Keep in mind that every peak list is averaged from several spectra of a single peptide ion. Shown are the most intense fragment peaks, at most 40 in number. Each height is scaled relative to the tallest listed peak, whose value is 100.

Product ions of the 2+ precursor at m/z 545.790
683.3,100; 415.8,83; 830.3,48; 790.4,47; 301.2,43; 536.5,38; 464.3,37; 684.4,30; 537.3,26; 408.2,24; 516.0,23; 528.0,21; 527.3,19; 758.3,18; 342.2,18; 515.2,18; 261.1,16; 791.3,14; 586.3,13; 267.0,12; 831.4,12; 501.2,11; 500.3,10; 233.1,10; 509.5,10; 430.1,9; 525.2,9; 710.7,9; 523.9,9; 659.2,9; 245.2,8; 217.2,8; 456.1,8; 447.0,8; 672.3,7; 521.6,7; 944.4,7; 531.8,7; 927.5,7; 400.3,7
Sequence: YPFPWVPGK [99%]
PTMs: none
Formula: C57H75N11O11
Calculated monoisotopic mass: 1089.5648 Da
Intensity explained: 67%
Bond coverage: 7 of 8
Taxon: Schizosaccharomyces pombe
Order not fixed by the main ion series: P7-G8
Identified fragments: 683.3 -> y6+, 415.8 -> y7++, 830.3 -> y7+, 790.4 -> b6+, 301.2 -> y3+, 536.5 -> precursor-H2O++, 464.3 -> y8++, 684.4 -> y6+ isotope, 408.2 -> b3+, 342.2 -> y6++, 261.1 -> b2+, 791.3 -> b6+ isotope, 586.3 -> y5+, 831.4 -> y7+ isotope, 233.1 -> a2+, 944.4 -> b8+, 927.5 -> y8+, 400.3 -> y4+

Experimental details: Source species: Schizosaccharomyces pombe. Fragmentation used: CID. Fragments were measured at unit resolution, so match them within 0.5 m/z.